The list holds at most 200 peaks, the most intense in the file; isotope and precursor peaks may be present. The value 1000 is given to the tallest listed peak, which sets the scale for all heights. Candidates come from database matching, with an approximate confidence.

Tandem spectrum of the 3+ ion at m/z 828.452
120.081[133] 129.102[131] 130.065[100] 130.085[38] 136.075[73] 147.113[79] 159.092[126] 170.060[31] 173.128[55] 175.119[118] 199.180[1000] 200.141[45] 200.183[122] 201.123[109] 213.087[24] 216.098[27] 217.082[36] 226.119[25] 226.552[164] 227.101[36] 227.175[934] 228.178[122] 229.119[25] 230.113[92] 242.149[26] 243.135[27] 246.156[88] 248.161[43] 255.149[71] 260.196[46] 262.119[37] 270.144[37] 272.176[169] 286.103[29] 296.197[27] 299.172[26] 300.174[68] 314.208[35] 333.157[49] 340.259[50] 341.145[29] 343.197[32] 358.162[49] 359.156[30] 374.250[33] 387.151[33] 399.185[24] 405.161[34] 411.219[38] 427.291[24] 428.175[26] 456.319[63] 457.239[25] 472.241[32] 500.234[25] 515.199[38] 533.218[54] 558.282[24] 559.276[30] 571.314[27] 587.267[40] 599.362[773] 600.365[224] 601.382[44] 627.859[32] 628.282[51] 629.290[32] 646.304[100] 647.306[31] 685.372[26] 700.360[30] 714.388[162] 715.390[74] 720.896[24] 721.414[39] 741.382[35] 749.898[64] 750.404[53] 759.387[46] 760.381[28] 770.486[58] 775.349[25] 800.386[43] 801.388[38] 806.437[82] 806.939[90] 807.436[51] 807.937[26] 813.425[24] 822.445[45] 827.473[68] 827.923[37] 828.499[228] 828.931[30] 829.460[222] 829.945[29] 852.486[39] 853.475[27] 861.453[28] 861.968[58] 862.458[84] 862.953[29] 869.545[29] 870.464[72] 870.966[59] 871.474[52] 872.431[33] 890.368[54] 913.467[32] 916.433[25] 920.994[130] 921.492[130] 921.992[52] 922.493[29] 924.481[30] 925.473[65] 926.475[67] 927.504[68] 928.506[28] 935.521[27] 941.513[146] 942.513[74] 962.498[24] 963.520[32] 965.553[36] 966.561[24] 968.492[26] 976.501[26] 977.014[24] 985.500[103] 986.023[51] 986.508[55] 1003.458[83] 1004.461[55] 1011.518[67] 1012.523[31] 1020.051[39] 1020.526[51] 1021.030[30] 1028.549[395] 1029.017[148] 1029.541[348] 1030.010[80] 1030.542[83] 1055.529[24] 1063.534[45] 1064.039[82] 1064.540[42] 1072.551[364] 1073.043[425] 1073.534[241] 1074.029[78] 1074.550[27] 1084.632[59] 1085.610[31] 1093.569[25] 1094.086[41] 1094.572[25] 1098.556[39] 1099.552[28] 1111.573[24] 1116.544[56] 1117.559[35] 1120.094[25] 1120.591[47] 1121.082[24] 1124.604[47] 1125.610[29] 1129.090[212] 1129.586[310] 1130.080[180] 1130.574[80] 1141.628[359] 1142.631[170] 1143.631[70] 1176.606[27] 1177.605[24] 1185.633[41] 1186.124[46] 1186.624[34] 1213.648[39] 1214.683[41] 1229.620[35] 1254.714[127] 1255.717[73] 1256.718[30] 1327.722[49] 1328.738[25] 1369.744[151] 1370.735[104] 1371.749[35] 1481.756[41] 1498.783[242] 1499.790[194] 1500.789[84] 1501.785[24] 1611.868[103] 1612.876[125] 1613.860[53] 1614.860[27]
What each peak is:
173.128: internal IS-CO
175.119: y1
199.180: a2
200.183: a2 13C
201.123: internal IS
213.087: internal DP
217.082: internal SE
226.119: internal PQ
227.175: b2
228.178: b2 13C
229.119: internal DI
230.113: internal TQ
242.149: internal QI
243.135: internal IE
246.156: y2
296.197: internal LIS-H2O
314.208: internal LIS
340.259: b3
341.145: internal DPQ
343.197: internal TQI
358.162: internal IED
359.156: internal ETQ
374.250: y3
405.161: internal SSET
427.291: b4
472.241: internal ETQI
571.314: y10++
599.362: y5
600.365: y5 13C
627.859: y11++
685.372: y12++
714.388: y6
715.390: y6 13C
741.382: y13-NH3++
749.898: y13++
750.404: y13++ 13C
806.437: y14++
806.939: y14++ 13C
807.436: y14++ 13C2
807.937: y14++ 13C3
822.445: p-H2O+++
861.453: y15-H2O++
870.464: y15++
870.966: y15++ 13C
871.474: y15++ 13C2
920.994: y16++
921.492: y16++ 13C
921.992: y16++ 13C2
922.493: y16++ 13C3
924.481: y8-NH3
941.513: y8
942.513: y8 13C
976.501: y17-H2O++
985.500: y17++
1011.518: y9-NH3
1012.523: y9-NH3 13C
1020.526: y18-NH3++
1021.030: y18-NH3++ 13C
1028.549: y9
1029.017: y18++
1063.534: y19-H2O++
1064.039: y19-NH3++
1064.540: y19-NH3++ 13C
1072.551: y19++
1120.094: y20-H2O++
1120.591: y20-H2O++ 13C
1124.604: y10-NH3
1125.610: y10-NH3 13C
1129.090: y20++
1129.586: y20++ 13C
1130.080: y20++ 13C2
1130.574: y20++ 13C3
1141.628: y10
1142.631: y10 13C
1143.631: y10 13C2
1176.606: y21-H2O++
1185.633: y21++
1229.620: b11
1254.714: y11
1255.717: y11 13C
1256.718: y11 13C2
1369.744: y12
1481.756: y13-NH3
1498.783: y13
1499.790: y13 13C
1500.789: y13 13C2
1501.785: y13 13C3
1611.868: y14
Proposed sequence: ILISSETQIEDILSNIDPQKAR - high
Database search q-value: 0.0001
Protein match: DNA repair protein RadA (radA, H9UAM2)
Residues: 156-177
Taxon: Fervidobacterium pennivorans
Probably mixed in: WLFNALQGDLGWSQVGKEPVLK (3+), giving y1 147.113, y2 260.196, y4 456.319, y8 869.545, y10 1084.632, y15 1612.876

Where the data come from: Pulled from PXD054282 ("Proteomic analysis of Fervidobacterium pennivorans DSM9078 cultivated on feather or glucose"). Sample: Fervidobacterium pennivorans DSM 9078. Sample conditions: strain: DSM 9078; genome: CP003260. Digestion was done with trypsin. Data were collected on Orbitrap Exploris 480.